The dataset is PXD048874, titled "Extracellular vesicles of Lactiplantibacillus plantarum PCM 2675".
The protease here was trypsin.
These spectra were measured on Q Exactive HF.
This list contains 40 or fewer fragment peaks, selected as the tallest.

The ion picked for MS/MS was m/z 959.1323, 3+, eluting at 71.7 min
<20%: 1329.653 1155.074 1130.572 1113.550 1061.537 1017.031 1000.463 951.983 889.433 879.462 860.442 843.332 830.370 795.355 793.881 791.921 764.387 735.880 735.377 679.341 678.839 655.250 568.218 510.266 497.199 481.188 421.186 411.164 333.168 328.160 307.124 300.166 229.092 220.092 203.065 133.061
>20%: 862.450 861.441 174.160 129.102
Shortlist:
  GGNVSIKDNDLKDILSSYLSTSSSSSSN, firm, 99%
PTMs: none; Matched intensity: 34%; Source protein: Foldase protein PrsA 1 (prsA1, Q88X05); Measured neutral mass: 2874.375 Da
Peak annotations:
* 133.06 = y1
* 203.07 = y2-17
* 220.09 = y2
* 229.09 = b3
* 300.17 = a4
* 307.12 = y3
* 328.16 = b4
* 481.19 = y5
* 510.27 = b6-18
* 568.22 = y6
* 655.25 = y7
* 678.84 = b13^2
* 679.34 = b13^2 iso1
* 735.38 = b14^2
* 735.88 = b14^2 iso1
* 791.92 = b15^2
* 843.33 = y9
* 1000.46 = b10
* 1017.03 = b19^2
* 1113.55 = b11